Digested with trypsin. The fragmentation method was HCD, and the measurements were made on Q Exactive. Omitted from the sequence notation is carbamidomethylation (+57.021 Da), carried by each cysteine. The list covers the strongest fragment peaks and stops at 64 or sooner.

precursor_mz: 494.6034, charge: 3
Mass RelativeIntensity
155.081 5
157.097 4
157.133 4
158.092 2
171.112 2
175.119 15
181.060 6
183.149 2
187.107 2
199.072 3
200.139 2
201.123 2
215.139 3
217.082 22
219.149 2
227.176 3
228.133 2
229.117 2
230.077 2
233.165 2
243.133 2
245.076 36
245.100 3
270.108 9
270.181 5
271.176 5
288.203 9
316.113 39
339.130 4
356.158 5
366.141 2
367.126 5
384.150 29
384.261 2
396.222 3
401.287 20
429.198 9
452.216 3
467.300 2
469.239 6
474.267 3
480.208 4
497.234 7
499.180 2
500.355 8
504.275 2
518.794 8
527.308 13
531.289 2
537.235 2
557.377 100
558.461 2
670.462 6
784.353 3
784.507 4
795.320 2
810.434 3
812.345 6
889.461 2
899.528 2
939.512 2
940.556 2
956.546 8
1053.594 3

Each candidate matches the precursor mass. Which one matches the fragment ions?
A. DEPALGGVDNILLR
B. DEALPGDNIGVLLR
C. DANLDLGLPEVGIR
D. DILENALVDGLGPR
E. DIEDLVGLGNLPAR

Pick B, DEALPGDNIGVLLR.

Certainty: near certain, 99%
Fragment annotation: 175.12 (y1) | 288.20 (y2) | 401.29 (y3) | 500.36 (y4) | 557.38 (y5) | 670.46 (y6) | 784.51 (y7) | 899.53 (y8) | 956.55 (y9) | 1053.59 (y10) | 527.31 (y10^2+) | 245.08 (b2) | 316.11 (b3) | 429.20 (b4) | 812.35 (b8) | 158.09 (y1-NH3) | 271.18 (y2-NH3) | 384.26 (y3-NH3) | 518.79 (y10-NH3^2+) | 795.32 (b8-NH3) | 217.08 (a2) | 155.08 (internal PG) | 157.10 (internal GV) | 171.11 (internal IG) | 200.14 (internal NI-CO) | 227.18 (internal LL) | 228.13 (internal NI) | 230.08 (internal DN) | 270.11 (internal PGD) | 270.18 (internal IGV) | 384.15 (internal PGDN) | 497.23 (internal PGDNI)